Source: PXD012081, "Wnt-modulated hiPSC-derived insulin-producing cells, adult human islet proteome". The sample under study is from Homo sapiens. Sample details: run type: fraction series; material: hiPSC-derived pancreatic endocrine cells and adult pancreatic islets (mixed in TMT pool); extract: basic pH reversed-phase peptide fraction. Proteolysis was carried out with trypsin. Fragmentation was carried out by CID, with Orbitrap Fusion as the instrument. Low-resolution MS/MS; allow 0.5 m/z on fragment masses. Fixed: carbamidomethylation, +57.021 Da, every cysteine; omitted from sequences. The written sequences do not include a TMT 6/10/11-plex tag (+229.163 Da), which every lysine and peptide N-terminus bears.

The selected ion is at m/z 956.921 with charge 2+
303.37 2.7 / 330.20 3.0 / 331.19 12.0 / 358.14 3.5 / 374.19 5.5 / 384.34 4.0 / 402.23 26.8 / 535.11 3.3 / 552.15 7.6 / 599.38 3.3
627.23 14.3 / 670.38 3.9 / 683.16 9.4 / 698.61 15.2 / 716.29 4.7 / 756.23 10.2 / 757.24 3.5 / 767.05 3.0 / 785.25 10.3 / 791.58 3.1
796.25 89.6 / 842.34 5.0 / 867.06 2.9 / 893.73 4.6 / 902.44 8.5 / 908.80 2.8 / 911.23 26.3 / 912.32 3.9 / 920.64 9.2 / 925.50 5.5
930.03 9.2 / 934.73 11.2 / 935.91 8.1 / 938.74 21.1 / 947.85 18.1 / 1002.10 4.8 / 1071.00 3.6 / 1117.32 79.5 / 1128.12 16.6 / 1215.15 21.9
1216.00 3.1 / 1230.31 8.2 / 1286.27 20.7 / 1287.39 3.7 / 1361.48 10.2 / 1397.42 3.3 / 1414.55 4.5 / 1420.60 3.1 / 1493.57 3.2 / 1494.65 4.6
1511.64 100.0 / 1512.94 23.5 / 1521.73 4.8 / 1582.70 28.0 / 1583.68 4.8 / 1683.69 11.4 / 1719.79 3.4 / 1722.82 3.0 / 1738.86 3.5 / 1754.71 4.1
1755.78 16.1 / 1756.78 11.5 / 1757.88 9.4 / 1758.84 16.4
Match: TAPQASGCDLMCCGR - 0.99
PTMs: only the fixed ones
Calculated monoisotopic mass: 1911.8262 Da
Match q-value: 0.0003
Protein match: Protein Wnt-7a (WNT7A, O00755)
Protein positions: 297-311
Residues whose order the peaks leave open: C13-R15
Peak assignments:
1511.64  y13
796.25  y6
1117.32  b9
1582.70  y14
402.23  b2
911.23  y7
1215.15  y10
1286.27  y11
947.85  parent-H2O 2+
1128.12  y9
698.61  y12-H2O 2+ or b5
627.23  b4
331.19  b1
785.25  b6
756.23  y13 2+
1361.48  b11
683.16  y5
1230.31  b10
552.15  y4
842.34  b7
1583.68  y14 M+1
1521.73  b12
1414.55  y12
912.32  y7 M+1
670.38  a5
1287.39  y11 M+1
535.11  y4-NH3
1397.42  y12-NH3
1216.00  y10 M+1